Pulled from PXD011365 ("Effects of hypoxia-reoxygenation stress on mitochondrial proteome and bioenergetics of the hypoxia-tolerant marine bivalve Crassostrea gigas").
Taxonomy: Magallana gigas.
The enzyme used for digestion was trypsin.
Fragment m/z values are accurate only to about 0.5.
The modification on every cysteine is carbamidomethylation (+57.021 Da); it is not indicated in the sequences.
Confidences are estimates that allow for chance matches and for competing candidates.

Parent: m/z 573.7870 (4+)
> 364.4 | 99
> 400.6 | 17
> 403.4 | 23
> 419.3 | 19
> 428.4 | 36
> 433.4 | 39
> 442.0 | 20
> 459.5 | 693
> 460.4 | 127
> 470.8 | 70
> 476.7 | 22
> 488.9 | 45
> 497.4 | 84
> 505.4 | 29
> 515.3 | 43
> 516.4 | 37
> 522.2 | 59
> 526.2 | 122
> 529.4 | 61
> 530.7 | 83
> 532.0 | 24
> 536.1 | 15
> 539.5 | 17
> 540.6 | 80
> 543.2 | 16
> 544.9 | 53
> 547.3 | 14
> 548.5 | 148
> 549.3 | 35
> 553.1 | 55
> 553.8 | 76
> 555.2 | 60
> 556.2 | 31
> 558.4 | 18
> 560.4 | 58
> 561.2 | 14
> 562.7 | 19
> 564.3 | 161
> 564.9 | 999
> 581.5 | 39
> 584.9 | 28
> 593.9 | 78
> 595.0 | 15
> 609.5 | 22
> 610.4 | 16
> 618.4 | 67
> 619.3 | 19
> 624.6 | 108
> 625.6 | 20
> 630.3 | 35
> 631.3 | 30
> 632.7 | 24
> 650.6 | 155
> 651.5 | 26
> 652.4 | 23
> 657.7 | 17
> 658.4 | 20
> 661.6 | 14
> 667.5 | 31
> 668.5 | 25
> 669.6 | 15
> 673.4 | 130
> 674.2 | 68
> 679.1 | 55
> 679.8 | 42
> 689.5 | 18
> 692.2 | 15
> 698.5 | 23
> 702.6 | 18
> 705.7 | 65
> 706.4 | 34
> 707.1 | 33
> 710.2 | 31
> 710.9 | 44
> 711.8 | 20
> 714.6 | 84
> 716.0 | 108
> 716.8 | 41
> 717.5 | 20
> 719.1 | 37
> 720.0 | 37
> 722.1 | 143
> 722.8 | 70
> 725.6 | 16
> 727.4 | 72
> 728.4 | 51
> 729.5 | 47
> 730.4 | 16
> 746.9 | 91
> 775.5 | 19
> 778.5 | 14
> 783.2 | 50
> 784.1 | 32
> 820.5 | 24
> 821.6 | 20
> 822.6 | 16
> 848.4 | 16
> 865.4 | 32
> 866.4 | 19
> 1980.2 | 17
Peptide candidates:
* KECYFHQLESDKPDLNLR, good
PTMs: only the fixed ones | Chemical formula: C100H154N28O32S | Monoisotopic mass: 2291.1005 Da | Cleavages seen: 8 of 17 | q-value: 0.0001 | Observed mass: 2291.119 Da | Order not fixed by the main ion series: E2-H6, S10-K12, L15-R18
Explained peaks:
* 515.3 = y4
* 630.3 = y5
* 727.4 = y6
* 364.4 = y6²⁺
* 529.4 = y9²⁺
* 593.9 = y10²⁺
* 650.6 = y11²⁺
* 714.6 = y12²⁺
* 722.1 = y17³⁺
* 865.4 = b6
* 433.4 = b6²⁺
* 553.8 = b8²⁺
* 618.4 = b9²⁺
* 716.0 = y17-H2O³⁺
* 564.3 = b4-NH3
* 497.4 = b7²⁺ or y4-H2O
* 673.4 = y16-H2O³⁺ or y16-NH3³⁺
* 866.4 = b6 13C